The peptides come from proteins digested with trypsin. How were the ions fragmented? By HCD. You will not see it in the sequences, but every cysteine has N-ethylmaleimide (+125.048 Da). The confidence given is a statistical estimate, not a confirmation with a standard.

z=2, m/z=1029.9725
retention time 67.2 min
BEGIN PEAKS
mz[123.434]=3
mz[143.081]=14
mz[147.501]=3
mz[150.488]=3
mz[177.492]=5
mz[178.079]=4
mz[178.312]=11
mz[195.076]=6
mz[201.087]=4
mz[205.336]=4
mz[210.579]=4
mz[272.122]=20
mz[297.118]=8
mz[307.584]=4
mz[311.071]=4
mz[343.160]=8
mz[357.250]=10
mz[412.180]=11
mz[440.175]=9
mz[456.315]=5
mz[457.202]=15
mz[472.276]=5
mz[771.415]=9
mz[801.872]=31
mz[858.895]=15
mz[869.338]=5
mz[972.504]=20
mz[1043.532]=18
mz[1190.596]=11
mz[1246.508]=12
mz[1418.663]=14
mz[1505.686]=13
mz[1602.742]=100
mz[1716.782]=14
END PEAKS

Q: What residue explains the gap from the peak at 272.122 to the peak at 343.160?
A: The difference is 71.038, which corresponds to alanine (A), residue mass 71.037.

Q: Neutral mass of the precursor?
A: The expression (m/z − 1.00728) × 2 evaluates to 2057.930 Da.

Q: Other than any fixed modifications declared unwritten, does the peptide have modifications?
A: No, nothing to report.

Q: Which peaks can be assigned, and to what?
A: 1602.74 is y14 | 801.87 is y14++ | 972.50 is y9 | 272.12 is b3 | 1043.53 is y10 | 457.20 is b5 | 858.90 is y15++ | 1716.78 is y15 | 143.08 is b2 | 1418.66 is y12 | 1505.69 is y13 | 1190.60 is y11 | 412.18 is internal EANP | 357.25 is y3 | 771.42 is y7 | 440.18 is b5-NH3 | 343.16 is b4 | 472.28 is y4 | 869.34 is b8 | 201.09 is internal AE

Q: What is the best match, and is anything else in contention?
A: AAEANPSCFASNGLEDPIK
Certainty: confident, 99%
Next best: -

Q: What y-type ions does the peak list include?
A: y3, y4, y7, y9, y10, y11, y12, y13, y14 and y15.

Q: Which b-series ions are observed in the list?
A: b2, b3, b4, b5 and b8.

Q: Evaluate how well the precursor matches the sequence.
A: The mass error is -2.9 ppm, as the calculated m/z is 1029.9755.

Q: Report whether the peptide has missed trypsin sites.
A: Missed cleavages: none.